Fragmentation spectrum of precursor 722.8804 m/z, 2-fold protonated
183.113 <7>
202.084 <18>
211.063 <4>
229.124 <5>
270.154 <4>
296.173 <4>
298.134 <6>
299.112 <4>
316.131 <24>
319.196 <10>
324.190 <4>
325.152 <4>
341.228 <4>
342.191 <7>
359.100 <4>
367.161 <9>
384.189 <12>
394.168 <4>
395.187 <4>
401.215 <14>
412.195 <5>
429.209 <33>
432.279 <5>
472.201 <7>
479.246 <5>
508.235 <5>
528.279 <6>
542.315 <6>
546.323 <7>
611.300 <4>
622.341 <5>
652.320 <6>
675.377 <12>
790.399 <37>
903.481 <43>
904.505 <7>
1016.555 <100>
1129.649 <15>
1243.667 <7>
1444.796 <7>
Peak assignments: 319.20 = y3, 432.28 = y4, 546.32 = y5, 675.38 = y6, 790.40 = y7, 903.48 = y8, 1016.56 = y9, 1129.65 = y10, 1243.67 = y11, 622.34 = y11(2+), 202.08 = b2, 316.13 = b3, 429.21 = b4, 401.22 = a4, 472.20 = internal LDEN
Call: SNNILLDENLTAK, high
Calculated mass: 1443.7569 Da
Backbone bonds with an ion: 9 of 12

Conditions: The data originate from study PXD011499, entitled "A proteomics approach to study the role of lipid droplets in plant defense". This sample is of Arabidopsis thaliana origin. Leaves ground in sucrose buffer, filtered, lipid droplets floated by two ultracentrifugations at 100,000 g and concentrated; proteins digested and analysed by LC-MS/MS on a TripleTOF 5600. Sample conditions: material: leaf lipid droplets. Digest: trypsin. The mass spectrometer used for acquisition was TripleTOF 5600.